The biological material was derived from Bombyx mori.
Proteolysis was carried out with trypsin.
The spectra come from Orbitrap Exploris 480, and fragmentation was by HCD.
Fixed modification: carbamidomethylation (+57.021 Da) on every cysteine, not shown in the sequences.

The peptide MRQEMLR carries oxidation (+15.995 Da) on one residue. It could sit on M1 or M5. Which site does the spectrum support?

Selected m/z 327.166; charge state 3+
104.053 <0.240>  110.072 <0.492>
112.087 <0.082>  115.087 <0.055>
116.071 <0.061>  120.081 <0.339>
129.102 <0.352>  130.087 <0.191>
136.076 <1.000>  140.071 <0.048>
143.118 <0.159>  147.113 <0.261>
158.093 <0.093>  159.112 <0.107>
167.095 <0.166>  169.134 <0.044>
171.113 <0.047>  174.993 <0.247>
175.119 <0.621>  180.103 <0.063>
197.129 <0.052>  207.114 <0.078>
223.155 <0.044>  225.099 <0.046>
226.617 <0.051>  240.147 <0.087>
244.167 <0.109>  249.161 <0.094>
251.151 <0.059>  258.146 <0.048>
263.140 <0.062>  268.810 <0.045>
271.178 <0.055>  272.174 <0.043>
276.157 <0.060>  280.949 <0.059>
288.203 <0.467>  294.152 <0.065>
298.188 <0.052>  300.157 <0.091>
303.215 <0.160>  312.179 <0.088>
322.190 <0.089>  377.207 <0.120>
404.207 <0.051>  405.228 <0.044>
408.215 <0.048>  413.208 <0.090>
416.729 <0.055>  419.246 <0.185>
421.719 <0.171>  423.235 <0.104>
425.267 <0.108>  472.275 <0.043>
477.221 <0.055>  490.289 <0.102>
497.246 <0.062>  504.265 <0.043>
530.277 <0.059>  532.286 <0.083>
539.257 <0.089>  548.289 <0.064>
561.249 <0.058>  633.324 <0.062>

It sits on M1: M[Oxidation]RQEMLR. The modification must be on M1, not on M5, to fit y3 at 419.246, y4 at 548.289 and b4 at 561.249.

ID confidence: very high, 99%
Peak assignments:
y1: 175.119
y2: 288.203
immonium M: 104.053
y3: 419.246
y1-NH3: 158.093
b2-CH4SO: 240.147
immonium R-NH3: 112.087
y4: 548.289
b4-CH4SO: 497.246
y4-H2O: 530.277
b4: 561.249
y6++: 416.729
y2-NH3: 271.178
a3: 404.207
y6-NH3++: 408.215